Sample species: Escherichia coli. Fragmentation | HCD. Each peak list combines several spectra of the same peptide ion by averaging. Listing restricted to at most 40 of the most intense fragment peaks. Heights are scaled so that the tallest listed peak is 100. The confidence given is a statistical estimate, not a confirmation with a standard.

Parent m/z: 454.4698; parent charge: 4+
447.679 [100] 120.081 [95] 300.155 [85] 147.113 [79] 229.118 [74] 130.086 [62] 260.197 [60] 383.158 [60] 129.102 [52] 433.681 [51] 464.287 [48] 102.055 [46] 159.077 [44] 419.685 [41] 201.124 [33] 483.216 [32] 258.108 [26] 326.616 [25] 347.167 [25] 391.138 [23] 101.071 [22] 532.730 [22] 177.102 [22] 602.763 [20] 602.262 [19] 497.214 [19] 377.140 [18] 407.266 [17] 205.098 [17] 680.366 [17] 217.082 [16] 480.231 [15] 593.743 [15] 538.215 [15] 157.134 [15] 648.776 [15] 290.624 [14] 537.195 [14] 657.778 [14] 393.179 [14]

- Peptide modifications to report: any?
  Yes, it bears a potassium ion in place of a proton on D7.

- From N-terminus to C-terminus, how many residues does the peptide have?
  Length: 17 residues.

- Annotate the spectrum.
  101.071 = immonium Q, 102.055 = immonium E, 120.081 = immonium F, 129.102 = y1-H2O, 130.086 = y1-NH3, 147.113 = y1, 159.077 = int. AS, 177.102 = int. GF-CO, 201.124 = a2, 205.098 = int. GF, 217.082 = int. SE, 229.118 = b2, 258.108 = int. DAA, 260.197 = y2, 300.155 = b3, 407.266 = y3, 464.287 = y4, 657.778 = y12-NH3(2+), 680.366 = y6

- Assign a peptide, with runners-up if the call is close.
  * LDAALQDEVAASEGFLK, carrying a potassium ion in place of a proton (+37.956 Da) at an undetermined site	near certain, 99%

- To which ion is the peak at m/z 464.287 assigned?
  Ion y4 is the peak at m/z 464.287: the last 4 residues (GFLK), charge 1+.